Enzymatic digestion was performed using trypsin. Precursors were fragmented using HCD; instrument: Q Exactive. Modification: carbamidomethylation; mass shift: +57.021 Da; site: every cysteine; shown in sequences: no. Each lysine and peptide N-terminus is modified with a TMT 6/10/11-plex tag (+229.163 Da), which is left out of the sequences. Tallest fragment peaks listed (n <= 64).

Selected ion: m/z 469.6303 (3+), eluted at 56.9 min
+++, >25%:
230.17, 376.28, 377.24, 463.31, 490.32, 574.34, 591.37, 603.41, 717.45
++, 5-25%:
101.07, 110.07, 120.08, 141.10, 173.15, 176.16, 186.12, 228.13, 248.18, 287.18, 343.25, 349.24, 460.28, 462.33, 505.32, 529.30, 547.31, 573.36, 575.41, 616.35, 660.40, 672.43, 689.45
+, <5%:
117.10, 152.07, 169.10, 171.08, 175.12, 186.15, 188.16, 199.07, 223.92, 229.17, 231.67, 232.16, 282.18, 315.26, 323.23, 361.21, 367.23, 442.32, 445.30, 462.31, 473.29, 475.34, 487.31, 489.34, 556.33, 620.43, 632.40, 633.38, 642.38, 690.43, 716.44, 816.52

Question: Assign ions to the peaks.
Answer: 101.07 [imm(Q)], 120.08 [imm(F)], 228.13 [internal LN], 230.17 [intact tag], 232.16 [y(2)++], 287.18 [y(3)-H2O++], 349.24 [a(1)+], 376.28 [y(1)+], 377.24 [b(1)+], 445.30 [y(2)-H2O+], 462.33 [a(2)+], 463.31 [y(2)+], 490.32 [b(2)+], 573.36 [y(3)-H2O+], 574.34 [y(3)-NH3+], 575.41 [a(3)+], 591.37 [y(3)+], 603.41 [b(3)+], 672.43 [y(4)-H2O+], 689.45 [a(4)+], 690.43 [y(4)+], 717.45 [b(4)+], 816.52 [b(5)+]

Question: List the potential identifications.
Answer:
* FILNVQSK (confidence 0.99)